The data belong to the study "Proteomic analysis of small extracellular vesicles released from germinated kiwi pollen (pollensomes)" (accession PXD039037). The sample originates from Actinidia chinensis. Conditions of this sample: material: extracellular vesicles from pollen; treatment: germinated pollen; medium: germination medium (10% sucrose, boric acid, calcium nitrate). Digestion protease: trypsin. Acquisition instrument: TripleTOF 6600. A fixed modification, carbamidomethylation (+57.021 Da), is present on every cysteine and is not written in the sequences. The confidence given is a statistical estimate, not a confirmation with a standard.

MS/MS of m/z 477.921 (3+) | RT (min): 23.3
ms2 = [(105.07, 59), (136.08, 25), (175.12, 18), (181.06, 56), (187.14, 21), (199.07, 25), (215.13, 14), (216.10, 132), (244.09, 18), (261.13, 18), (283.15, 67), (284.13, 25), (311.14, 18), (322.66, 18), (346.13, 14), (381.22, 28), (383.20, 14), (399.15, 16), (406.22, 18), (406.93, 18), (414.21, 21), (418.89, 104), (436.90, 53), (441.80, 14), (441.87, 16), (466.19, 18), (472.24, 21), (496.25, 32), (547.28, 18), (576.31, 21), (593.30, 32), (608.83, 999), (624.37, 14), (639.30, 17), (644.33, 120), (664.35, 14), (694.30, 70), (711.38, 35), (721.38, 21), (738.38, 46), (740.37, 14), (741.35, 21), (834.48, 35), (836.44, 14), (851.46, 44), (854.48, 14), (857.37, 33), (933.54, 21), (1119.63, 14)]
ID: SQPGEVIKPDSFK
Estimated confidence: near certain
Calculated monoisotopic mass: 1430.7405 Da; Explained intensity: 58%; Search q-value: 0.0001
Assignments:
199.07 → b(2)-NH3
216.10 → b(2)
284.13 → int(PGE)
381.22 → y(3)
383.20 → int(PGEV)
472.24 → precursor-NH3^3
496.25 → y(4)
593.30 → y(5)
608.83 → y(11)^2
624.37 → int(PGEVIK)
664.35 → y(12)-NH3^2
711.38 → b(7)
721.38 → y(6)
834.48 → y(7)
933.54 → y(8)
1119.63 → y(10)